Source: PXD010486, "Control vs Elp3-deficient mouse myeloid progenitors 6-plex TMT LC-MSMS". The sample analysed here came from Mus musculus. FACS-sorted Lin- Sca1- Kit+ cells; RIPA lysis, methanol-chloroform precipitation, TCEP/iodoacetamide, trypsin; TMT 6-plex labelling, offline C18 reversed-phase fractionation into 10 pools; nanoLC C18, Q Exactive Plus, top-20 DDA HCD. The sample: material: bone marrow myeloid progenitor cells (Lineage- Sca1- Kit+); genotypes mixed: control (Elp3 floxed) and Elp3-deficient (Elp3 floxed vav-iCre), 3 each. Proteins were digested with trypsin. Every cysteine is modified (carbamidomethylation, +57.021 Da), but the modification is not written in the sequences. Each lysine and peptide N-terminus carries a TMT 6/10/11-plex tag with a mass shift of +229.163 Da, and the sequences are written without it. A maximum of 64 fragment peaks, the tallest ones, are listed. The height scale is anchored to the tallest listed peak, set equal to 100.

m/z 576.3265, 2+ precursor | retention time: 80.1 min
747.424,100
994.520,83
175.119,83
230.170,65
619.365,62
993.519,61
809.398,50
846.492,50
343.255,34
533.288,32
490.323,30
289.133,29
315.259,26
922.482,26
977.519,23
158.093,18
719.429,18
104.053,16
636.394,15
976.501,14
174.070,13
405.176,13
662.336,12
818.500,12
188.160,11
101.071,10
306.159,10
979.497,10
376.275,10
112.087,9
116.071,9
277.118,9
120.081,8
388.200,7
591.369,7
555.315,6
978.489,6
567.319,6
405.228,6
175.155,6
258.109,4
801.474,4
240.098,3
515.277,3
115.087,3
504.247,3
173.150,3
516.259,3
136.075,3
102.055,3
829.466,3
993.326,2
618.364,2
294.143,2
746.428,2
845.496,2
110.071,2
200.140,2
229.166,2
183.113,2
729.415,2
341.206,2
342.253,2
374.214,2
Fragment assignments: 175.119: y1, 306.159: y2, 405.228: y3, 533.288: y4, 662.336: y5, 809.398: y6, 343.255: b1, 490.323: b2, 619.365: b3, 747.424: b4, 846.492: b5, 158.093: y1-NH3, 289.133: y2-NH3, 388.200: y3-NH3, 515.277: y4-H2O, 516.259: y4-NH3, 729.415: b4-H2O, 829.466: b5-NH3, 315.259: a1, 591.369: a3, 719.429: a4, 818.500: a5, 567.319: p-H2O^2, 240.098: int(EQ-H2O), 258.109: int(EQ), 277.118: int(FE), 405.176: int(FEQ), 504.247: int(FEQV), 101.071: imm(Q), 102.055: imm(E), 104.053: imm(M), 112.087: imm(R-NH3), 120.081: imm(F), 230.170: whole tag
Assignment: LFEQVMR (near certain)
Modifications: only the fixed ones
Monoisotopic mass: 1150.6372 Da
Precursor mass error: +1.1 ppm
Intensity explained: 69%
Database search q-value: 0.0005
Species: Mus musculus
Neutral mass: 1150.638 Da